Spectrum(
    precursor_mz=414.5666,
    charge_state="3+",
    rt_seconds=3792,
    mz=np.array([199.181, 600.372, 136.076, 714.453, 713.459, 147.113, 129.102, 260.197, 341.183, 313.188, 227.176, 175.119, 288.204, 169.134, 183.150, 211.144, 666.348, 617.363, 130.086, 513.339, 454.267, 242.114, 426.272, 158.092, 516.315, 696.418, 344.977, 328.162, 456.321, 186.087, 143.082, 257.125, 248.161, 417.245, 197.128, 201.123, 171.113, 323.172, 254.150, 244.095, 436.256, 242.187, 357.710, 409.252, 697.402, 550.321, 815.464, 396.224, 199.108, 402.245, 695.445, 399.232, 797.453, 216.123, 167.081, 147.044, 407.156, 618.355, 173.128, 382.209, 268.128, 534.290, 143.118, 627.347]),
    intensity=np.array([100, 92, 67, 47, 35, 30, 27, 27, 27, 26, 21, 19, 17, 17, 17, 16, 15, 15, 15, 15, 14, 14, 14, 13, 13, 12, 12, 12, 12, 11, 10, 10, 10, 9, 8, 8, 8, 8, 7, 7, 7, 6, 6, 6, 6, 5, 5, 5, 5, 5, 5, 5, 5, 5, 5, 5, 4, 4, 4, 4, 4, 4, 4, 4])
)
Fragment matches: y1+ = 175.119; y2+ = 288.204; y3+ = 417.245; y4+ = 516.315; y5+ = 617.363; y6++ = 357.710; y7+ = 815.464; b2+ = 143.082; b3+ = 257.125; b4+ = 328.162; y1-NH3+ = 158.092; y3-H2O+ = 399.232; y7-H2O+ = 797.453
Likeliest peptide: AANAVTPTVELR - 90%
Calculated mass: 1240.6776 Da | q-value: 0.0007 | Order not shown by the fragments: none

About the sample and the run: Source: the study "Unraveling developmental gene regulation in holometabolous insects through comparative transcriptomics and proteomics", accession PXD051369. Taxon: Bombyx mori. Experimental condition: material: whole animal; time: egg, freshly laid (white); stage: egg. Digest: trypsin. The spectra come from Orbitrap Exploris 480, and fragmentation was by HCD.